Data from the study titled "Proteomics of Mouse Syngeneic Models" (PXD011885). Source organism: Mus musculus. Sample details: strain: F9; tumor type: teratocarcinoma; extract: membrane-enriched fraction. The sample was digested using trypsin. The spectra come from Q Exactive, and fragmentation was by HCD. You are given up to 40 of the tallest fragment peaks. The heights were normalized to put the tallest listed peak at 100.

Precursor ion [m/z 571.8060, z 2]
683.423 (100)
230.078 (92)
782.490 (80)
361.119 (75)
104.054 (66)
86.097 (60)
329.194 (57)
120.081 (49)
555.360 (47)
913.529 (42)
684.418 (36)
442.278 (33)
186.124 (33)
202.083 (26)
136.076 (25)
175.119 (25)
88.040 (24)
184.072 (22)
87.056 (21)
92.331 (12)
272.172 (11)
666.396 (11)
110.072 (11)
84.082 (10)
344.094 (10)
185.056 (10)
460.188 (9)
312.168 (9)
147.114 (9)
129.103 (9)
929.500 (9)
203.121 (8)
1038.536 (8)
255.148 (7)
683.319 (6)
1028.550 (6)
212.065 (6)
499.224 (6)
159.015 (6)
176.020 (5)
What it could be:
1. NDMVQLLGPR: near certain
PTMs: none
Formula: C48H83N15O15S
Calculated mass: 1141.5914 Da
Share of listed intensity explained: 75%
Neutral mass: 1141.597 Da
Order taken from the database: none
Assigned peaks: y1 +R at 175.119 | y2 +P at 272.172 | y3 +G at 329.194 | y4 +L at 442.278 | y5 +L at 555.360 | y6 +Q at 683.423 | y7 +V at 782.490 | y8 +M at 913.529 | y9 +D at 1028.550 | b2 +ND at 230.078 | b3 +M at 361.119 | b4 +V at 460.188 | y2-NH3 at 255.148 | y3-NH3 at 312.168 | y6-NH3 at 666.396 | b2-H2O at 212.065 | b3-NH3 at 344.094 | b6-H2O at 683.319 | a1 at 87.056 | a2 at 202.083 | imm(L/I) at 86.097 | imm(D) at 88.040 | imm(M) at 104.054